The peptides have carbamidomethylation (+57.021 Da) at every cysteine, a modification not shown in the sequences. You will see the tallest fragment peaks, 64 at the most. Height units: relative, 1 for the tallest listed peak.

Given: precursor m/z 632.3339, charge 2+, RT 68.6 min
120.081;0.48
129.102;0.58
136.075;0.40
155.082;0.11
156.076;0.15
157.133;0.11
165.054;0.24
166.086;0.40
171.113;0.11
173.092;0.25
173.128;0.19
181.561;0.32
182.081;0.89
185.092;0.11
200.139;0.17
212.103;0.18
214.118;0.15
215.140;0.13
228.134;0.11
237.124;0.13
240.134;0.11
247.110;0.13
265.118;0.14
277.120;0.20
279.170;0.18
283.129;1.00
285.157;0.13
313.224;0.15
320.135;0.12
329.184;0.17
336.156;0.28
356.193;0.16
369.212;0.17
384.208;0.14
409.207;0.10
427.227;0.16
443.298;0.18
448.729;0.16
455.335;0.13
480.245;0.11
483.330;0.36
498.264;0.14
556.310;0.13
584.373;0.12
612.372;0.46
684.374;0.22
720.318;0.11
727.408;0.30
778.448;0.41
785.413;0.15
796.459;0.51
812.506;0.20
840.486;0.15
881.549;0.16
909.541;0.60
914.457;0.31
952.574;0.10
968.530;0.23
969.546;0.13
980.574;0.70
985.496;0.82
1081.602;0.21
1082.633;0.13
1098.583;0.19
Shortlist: {"KGLAADQTEALF": "almost certain, 99%"}
Precursor error: +2.0 ppm
Protein match: Alpha-1-syntrophin (SNTA1, Q13424)
Protein positions: 119-130
Taxon: Homo sapiens
Neutral mass: 1262.653 Da
Peak assignments:
120.081;0.48 (F immonium)
129.102;0.58 (?)
136.075;0.40 (?)
155.082;0.11 (?)
156.076;0.15 (?)
157.133;0.11 (?)
165.054;0.24 (?)
166.086;0.40 (y1+)
171.113;0.11 (?)
173.092;0.25 (?)
173.128;0.19 (?)
181.561;0.32 (?)
182.081;0.89 (?)
185.092;0.11 (?)
200.139;0.17 (?)
212.103;0.18 (?)
214.118;0.15 (?)
215.140;0.13 (?)
228.134;0.11 (?)
237.124;0.13 (?)
240.134;0.11 (?)
247.110;0.13 (?)
265.118;0.14 (?)
277.120;0.20 (?)
279.170;0.18 (y2+)
283.129;1.00 (?)
285.157;0.13 (?)
313.224;0.15 (?)
320.135;0.12 (?)
329.184;0.17 (?)
336.156;0.28 (?)
356.193;0.16 (?)
369.212;0.17 (?)
384.208;0.14 (b8-H2O++)
409.207;0.10 (?)
427.227;0.16 (?)
443.298;0.18 (?)
448.729;0.16 (b9-H2O++)
455.335;0.13 (?)
480.245;0.11 (?)
483.330;0.36 (?)
498.264;0.14 (?)
556.310;0.13 (b6+)
584.373;0.12 (?)
612.372;0.46 (?)
684.374;0.22 (b7+)
720.318;0.11 (?)
727.408;0.30 (?)
778.448;0.41 (?)
785.413;0.15 (b8+)
796.459;0.51 (?)
812.506;0.20 (?)
840.486;0.15 (?)
881.549;0.16 (?)
909.541;0.60 (?)
914.457;0.31 (b9+)
952.574;0.10 (?)
968.530;0.23 (?)
969.546;0.13 (?)
980.574;0.70 (?)
985.496;0.82 (b10+)
1081.602;0.21 (?)
1082.633;0.13 (?)
1098.583;0.19 (b11+)

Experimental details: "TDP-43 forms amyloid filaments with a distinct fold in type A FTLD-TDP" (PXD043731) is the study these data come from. Sample: Homo sapiens. The enzyme used for digestion was chymotrypsin. Fragment spectra were generated by HCD and measured on Orbitrap Eclipse.